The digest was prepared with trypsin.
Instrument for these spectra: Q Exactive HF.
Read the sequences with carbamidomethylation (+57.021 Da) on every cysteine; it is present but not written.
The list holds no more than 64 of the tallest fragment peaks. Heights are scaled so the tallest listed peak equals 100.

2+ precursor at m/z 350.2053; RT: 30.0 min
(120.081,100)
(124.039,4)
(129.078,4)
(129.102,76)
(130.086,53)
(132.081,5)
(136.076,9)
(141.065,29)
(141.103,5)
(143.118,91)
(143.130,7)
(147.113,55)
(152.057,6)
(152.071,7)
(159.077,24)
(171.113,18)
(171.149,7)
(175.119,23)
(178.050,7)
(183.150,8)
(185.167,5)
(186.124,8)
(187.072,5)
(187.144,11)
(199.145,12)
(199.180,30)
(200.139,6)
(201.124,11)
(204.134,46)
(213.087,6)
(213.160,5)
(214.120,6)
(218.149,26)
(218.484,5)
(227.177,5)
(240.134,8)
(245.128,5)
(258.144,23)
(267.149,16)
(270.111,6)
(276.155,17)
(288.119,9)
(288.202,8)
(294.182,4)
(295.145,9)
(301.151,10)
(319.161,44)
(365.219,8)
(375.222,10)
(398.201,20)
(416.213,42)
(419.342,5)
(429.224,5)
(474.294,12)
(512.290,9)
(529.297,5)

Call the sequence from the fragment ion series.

A neutral mass of 698.396 Da follows from the precursor at m/z 350.2053 with charge 2+.

The y series goes from the C-terminus, and its starting value is water plus a proton (19.018):
y1 147.113: +128.095 = K
y2 204.134: +57.021 = G
y3 319.161: +115.027 = D
y4 416.213: +97.052 = P
y5 529.297: +113.084 = L/I
The whole peptide (MH+) lies 170.11 above the last y ion, matching tentatively A + V, or G + L/I, order unknown

That gives {170.11}LPDGK; these steps do not settle the rest. L is written for L/I.

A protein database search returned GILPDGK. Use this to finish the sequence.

170.11 = GI (calculated 170.106)
Its calculated mass is 698.396 Da, and the precursor gives 698.396.

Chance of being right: 99%
Explained peaks:
m/z 147.113: y1
m/z 204.134: y2
m/z 319.161: y3
m/z 416.213: y4
m/z 529.297: y5
m/z 171.113: b2
m/z 129.102: y1-H2O
m/z 130.086: y1-NH3
m/z 186.124: y2-H2O
m/z 301.151: y3-H2O
m/z 398.201: y4-H2O
m/z 143.118: a2